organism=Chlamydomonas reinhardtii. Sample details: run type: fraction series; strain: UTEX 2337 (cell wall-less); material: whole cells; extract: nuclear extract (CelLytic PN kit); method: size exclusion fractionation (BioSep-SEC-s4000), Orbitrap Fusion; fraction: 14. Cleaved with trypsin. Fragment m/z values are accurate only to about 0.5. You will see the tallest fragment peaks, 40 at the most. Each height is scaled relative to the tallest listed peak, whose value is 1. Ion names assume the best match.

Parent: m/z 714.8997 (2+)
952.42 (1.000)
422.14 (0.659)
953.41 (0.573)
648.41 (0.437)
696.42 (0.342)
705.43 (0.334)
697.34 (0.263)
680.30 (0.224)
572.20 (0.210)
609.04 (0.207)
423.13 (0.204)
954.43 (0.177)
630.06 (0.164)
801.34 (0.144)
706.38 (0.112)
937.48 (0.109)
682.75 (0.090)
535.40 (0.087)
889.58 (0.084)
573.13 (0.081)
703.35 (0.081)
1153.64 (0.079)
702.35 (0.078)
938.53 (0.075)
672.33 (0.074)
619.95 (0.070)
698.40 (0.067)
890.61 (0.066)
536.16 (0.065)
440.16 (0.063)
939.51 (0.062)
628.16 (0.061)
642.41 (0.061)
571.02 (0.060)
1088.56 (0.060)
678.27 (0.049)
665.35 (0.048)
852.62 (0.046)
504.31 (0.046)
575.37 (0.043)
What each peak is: 702.35 y6, 1088.56 y9, 609.04 y10 2+, 665.35 y11 2+, 1153.64 b10, 572.20 y5-NH3, 705.43 parent-H2O 2+, 573.13 y5-NH3 M+1
ID: VLKEEQIVVDEK (prob. 99%)
Calculated mass: 1427.7872 Da | Share of listed intensity explained: 16% | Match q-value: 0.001 | Measured neutral mass: 1427.785 Da | Stretches of unproven order: E4-Q6, I7-D10, E11-K12